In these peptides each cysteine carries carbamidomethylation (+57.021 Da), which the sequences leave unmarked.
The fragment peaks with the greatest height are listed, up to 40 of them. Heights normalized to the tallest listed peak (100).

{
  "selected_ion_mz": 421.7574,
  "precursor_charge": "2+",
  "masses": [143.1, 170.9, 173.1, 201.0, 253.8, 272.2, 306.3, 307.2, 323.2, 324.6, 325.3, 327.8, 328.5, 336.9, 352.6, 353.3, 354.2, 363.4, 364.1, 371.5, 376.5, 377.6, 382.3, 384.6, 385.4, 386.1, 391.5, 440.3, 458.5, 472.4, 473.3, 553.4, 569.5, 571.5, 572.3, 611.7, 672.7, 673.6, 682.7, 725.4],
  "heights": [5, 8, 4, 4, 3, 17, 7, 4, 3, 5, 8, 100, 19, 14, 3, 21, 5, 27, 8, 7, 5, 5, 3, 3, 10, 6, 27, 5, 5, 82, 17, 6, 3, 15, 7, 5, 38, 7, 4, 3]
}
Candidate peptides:
1. K(+42.01)TISPVR, very likely
2. (+42.01)-KTISPVR, long shot
The fragments leave the site open.
Modified residues: acetylation on K1 | Formula: C37H67N11O11 | Calculated monoisotopic mass: 841.5022 Da | Matched intensity: 65% | Cleavages seen: 5 of 6 | Observed mass: 841.500 Da
Assigned peaks, taking the likeliest candidate: 143.1 a1 | 272.2 b2 | 327.8 y6-H2O++ | 336.9 y6++ | 353.3 y3-H2O | 371.5 y3 | 385.4 b3 | 472.4 b4 | 473.3 b4 isotope | 569.5 b5 | 571.5 y5 | 572.3 y5 isotope | 672.7 y6 | 673.6 y6 isotope

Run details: Material from Oryza sativa was analysed. The sample: strain: Zhonghua 11 (japonica); material: seedlings; extract: anti-FLAG immunoprecipitation, in-gel trypsin digest. Acquisition was done on LTQ Orbitrap Velos. Fragment masses are of low resolution, good to about 0.5 m/z.